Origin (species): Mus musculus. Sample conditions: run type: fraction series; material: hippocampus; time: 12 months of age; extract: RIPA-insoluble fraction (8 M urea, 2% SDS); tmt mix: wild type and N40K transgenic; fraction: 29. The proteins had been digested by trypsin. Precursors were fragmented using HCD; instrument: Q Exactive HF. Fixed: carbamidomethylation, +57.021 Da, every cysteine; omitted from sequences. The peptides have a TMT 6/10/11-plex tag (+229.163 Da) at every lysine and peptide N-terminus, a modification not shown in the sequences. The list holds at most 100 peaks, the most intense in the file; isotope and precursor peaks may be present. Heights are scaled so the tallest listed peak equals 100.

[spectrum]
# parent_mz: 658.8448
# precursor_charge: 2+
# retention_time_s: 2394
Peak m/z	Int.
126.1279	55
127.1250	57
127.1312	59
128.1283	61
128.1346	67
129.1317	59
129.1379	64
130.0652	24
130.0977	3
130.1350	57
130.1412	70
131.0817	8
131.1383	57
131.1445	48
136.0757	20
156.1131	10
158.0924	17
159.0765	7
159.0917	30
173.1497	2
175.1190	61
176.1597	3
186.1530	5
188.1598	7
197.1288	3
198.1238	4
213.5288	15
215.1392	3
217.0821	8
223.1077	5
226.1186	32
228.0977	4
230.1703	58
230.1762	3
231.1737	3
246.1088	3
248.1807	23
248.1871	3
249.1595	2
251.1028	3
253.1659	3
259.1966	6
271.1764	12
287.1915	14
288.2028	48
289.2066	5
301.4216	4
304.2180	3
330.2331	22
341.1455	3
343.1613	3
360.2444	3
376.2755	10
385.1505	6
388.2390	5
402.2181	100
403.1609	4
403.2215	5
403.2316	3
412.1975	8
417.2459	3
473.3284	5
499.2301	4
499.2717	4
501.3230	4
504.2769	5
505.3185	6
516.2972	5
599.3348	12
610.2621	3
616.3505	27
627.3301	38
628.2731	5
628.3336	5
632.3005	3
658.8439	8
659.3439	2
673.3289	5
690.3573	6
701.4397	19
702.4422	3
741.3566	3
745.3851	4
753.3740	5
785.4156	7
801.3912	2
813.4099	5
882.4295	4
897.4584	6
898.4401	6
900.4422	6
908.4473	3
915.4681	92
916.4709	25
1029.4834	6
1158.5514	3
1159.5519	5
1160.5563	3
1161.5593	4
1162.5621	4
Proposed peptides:
1. GDPQWSELR (0.99)
Mods: only the fixed ones
Calculated mass: 1315.6724 Da
Precursor error: +2.0 ppm
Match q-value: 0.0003
Observed mass: 1315.675 Da
Stretches of unproven order: none
Annotation:
175.1190 → y1
288.2028 → y2
417.2459 → y3
504.2769 → y4
690.3573 → y5
915.4681 → y7
287.1915 → b1
402.2181 → b2
499.2717 → b3
627.3301 → b4
813.4099 → b5
900.4422 → b6
1029.4834 → b7
158.0924 → y1-NH3
271.1764 → y2-NH3
673.3289 → y5-NH3
801.3912 → y6-NH3
897.4584 → y7-H2O
898.4401 → y7-NH3
882.4295 → b6-H2O
259.1966 → a1
599.3348 → a4
785.4156 → a5
658.8439 → parent 2+
198.1238 → PQ-CO internal
217.0821 → SE internal
226.1186 → PQ internal
341.1455 → DPQ internal
385.1505 → WSE-H2O internal
403.1609 → WSE internal
412.1975 → PQW internal
499.2301 → PQWS internal
628.2731 → PQWSE internal
741.3566 → PQWSEL internal
159.0917 → immonium W
230.1703 → whole tag
126.1279 → reporter
127.1250 → reporter
127.1312 → reporter
128.1283 → reporter
128.1346 → reporter
129.1317 → reporter
129.1379 → reporter
130.1350 → reporter
130.1412 → reporter
131.1383 → reporter
131.1445 → reporter
231.1737 → whole tag isotope
289.2066 → y2 isotope
403.2215 → b2 isotope
628.3336 → b4 isotope
659.3439 → parent 2+ isotope
916.4709 → y7 isotope